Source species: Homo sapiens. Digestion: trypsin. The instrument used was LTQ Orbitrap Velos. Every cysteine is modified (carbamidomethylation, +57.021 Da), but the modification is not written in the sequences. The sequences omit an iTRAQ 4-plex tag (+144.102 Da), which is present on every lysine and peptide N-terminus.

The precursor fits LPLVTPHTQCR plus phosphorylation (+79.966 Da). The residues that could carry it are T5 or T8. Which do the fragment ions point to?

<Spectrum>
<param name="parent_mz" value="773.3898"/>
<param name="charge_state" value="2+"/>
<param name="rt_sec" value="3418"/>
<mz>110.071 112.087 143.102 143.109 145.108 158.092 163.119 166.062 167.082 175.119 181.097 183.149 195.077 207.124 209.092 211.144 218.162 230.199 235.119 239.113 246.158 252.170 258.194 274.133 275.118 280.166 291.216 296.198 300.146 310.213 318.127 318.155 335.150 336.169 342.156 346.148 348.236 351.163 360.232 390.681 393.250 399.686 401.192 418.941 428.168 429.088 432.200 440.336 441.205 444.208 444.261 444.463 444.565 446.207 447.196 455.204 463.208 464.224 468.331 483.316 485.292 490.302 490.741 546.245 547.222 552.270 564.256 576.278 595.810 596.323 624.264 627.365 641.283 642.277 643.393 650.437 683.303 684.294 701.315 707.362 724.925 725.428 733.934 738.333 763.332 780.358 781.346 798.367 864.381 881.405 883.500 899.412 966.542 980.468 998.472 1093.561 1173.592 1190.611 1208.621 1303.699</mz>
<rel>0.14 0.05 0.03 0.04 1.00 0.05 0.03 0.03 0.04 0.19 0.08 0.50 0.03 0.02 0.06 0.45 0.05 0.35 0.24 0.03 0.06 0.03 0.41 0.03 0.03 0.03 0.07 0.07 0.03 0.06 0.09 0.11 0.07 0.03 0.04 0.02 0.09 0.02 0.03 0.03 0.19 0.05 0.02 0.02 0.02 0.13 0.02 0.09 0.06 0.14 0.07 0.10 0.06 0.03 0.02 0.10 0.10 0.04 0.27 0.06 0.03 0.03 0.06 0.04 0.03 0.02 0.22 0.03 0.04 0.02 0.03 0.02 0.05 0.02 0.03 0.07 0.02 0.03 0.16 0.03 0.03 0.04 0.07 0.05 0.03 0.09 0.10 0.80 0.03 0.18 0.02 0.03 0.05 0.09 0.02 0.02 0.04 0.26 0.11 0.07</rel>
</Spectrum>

So it is T5: LPLVT(+79.97)PHTQCR. The evidence from y4 at 564.256, y5 at 701.315 and y6 at 798.367 fits T5 and not T8.

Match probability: 0.99
Annotated peaks: tag ion (145.108), y6 (798.367), internal PL-CO (183.149), internal PL (211.144), b1 (258.194), a1 (230.199), b3 (468.331), y10-H3PO4 (1190.611), internal PH (235.119), y4 (564.256), y1 (175.119), y7-H3PO4 (881.405), y5 (701.315), imm H (110.071), internal PHT-H2O (318.155), y6-NH3 (781.346), y3 (463.208), y2-NH3 (318.127), y8-H3PO4 (980.468), y6-H2O (780.358), a3 (440.336), b5-H3PO4 (650.437), y2 (335.150), y7-H3PO4^2 (441.205), y8-H3PO4^2 (490.741), internal PLV (310.213), imm R-NH3 (112.087), y6^2 (399.686), y1-NH3 (158.092), y4-H2O (546.245), internal PHTQ (464.224), y10-H3PO4^2 (595.810), y5-H2O^2 (342.156), internal PHT (336.169), y6-H2O^2 (390.681), internal HT (239.113), internal PHTQC (624.264), y5-NH3 (684.294), y5^2 (351.163), y9-H3PO4 (1093.561), internal PH-CO (207.124), y5-H2O (683.303)